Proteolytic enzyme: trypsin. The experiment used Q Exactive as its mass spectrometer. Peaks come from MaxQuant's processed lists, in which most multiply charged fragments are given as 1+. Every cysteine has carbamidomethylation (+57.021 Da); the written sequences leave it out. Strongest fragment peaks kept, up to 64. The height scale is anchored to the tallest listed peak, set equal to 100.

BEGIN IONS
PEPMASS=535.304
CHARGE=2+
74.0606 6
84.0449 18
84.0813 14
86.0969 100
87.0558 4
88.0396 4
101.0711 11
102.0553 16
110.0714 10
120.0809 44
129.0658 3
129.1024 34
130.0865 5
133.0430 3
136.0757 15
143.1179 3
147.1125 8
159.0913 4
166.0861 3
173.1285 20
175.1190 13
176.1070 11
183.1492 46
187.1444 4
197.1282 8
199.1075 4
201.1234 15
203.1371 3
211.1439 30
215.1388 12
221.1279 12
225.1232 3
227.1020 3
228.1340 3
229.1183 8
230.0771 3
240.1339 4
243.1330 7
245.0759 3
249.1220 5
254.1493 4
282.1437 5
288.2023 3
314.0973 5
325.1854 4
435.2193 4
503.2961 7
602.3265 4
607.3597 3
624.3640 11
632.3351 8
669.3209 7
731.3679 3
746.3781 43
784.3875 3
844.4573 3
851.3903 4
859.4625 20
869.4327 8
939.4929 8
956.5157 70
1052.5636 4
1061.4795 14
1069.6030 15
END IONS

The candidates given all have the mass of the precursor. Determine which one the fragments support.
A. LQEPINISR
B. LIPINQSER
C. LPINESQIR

Candidate C. Matched b and y ions per candidate: 2 for A, 3 for B and 8 for C.

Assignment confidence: almost certain, 99%
Assigned peaks: 175.1190 y1 | 288.2023 y2 | 503.2961 y4 | 632.3351 y5 | 746.3781 y6 | 859.4625 y7 | 956.5157 y8 | 211.1439 b2 | 939.4929 y8-NH3 | 183.1492 a2 | 1069.6030 parent | 228.1340 internal IN | 325.1854 internal PIN | 669.3209 internal PINESQ | 84.0449 imm. E-H2O | 86.0969 imm. L/I | 87.0558 imm. N | 101.0711 imm. Q | 102.0553 imm. E